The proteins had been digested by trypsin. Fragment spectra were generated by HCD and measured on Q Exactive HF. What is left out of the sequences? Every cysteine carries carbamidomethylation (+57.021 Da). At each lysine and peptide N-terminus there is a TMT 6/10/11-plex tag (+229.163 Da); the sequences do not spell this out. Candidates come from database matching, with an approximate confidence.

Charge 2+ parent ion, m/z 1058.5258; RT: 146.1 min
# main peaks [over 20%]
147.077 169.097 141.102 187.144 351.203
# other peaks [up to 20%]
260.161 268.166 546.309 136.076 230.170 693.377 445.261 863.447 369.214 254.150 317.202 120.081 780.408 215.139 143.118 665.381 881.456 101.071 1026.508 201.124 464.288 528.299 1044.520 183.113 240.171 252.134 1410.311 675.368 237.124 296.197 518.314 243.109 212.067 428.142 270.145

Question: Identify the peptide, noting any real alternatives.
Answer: SQTFSTYSDNQPAVTIQ, near certain

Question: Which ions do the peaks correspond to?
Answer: 147.077 y1, 169.097 PA internal, 141.102 PA-CO internal, 187.144 TI-CO internal, 260.161 y2, 268.166 PAV internal, 546.309 b3, 136.076 imm(Y), 230.170 tag ion, 693.377 b4, 445.261 b2, 863.447 b6-H2O, 369.214 PAVT internal, 317.202 b1, 120.081 imm(F), 780.408 b5, 215.139 TI internal, 665.381 a4, 881.456 b6, 101.071 imm(Q), 1026.508 b7-H2O, 201.124 VT internal, 528.299 b3-H2O, 1044.520 b7, 183.113 VT-H2O internal, 675.368 b4-H2O, 518.314 a3, 243.109 NQ internal

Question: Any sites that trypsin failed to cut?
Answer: No missed cleavages.